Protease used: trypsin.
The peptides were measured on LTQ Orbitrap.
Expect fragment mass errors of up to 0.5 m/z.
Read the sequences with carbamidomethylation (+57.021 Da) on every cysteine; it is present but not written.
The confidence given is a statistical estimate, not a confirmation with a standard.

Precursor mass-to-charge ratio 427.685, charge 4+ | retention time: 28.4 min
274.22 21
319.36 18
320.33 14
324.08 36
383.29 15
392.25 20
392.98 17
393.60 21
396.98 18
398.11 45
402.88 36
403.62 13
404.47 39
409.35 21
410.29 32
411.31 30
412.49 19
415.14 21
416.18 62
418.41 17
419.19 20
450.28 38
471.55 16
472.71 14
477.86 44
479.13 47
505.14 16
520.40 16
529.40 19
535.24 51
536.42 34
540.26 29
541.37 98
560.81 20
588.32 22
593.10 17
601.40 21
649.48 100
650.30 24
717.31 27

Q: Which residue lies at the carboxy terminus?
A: The residue is lysine (K).

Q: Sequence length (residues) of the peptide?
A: Residues: 13.

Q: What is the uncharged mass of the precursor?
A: 1706.711 Da, from (m/z − 1.00728) × 4.

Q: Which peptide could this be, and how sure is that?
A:
1. SWHPEEFNCAHCK(+6.02) (probable)

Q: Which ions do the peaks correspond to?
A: y3+ +HCK(+6.02) = 450.28, y6++ +NCA = 398.11, y10++ = 649.48, y11+++ +H = 479.13, y12+++ +W = 541.37, b2+ +SW = 274.22, b5++ +HPE = 319.36, a3+ = 383.29

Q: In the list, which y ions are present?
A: y3, y6, y10, y11 and y12.

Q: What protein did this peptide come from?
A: PDZ and LIM domain protein 5 (Pdlim5, Q8CI51), residues 433 to 445.

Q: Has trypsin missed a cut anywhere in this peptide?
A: None were missed.

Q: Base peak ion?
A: m/z 649.48 is labelled y10++, which refers to the last 10 residues (PEEFNCAHCK), charge 2+.